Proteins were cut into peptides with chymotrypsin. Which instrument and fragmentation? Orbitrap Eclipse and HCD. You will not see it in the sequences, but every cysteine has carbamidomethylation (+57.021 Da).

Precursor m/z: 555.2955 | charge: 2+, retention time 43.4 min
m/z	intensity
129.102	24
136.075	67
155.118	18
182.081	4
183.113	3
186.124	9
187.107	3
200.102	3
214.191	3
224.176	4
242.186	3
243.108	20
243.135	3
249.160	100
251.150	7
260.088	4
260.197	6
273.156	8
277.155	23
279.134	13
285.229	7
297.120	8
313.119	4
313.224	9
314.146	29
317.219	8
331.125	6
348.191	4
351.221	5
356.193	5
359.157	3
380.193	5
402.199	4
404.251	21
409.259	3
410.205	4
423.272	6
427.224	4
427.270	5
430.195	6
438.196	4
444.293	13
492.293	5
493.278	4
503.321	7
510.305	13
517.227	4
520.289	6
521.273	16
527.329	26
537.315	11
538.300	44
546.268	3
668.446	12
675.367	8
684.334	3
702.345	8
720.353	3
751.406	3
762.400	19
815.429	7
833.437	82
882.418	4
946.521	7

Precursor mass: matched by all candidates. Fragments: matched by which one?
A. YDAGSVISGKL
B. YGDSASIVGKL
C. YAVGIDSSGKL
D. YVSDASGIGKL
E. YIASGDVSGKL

Best fit: E
Matched b and y ion counts: 4 for A, 3 for B, 4 for C, 3 for D and 10 for E.

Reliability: 99%
Fragment assignments:
m/z 260.197: y2
m/z 317.219: y3
m/z 404.251: y4
m/z 503.321: y5
m/z 675.367: y7
m/z 762.400: y8
m/z 833.437: y9
m/z 946.521: y10
m/z 277.155: b2
m/z 348.191: b3
m/z 242.186: y2-H2O
m/z 815.429: y9-H2O
m/z 249.160: a2
m/z 186.124: GK internal
m/z 187.107: VS internal
m/z 260.088: SGD internal
m/z 273.156: SGK internal
m/z 331.125: ASGD internal
m/z 359.157: SGDV internal
m/z 136.075: immonium Y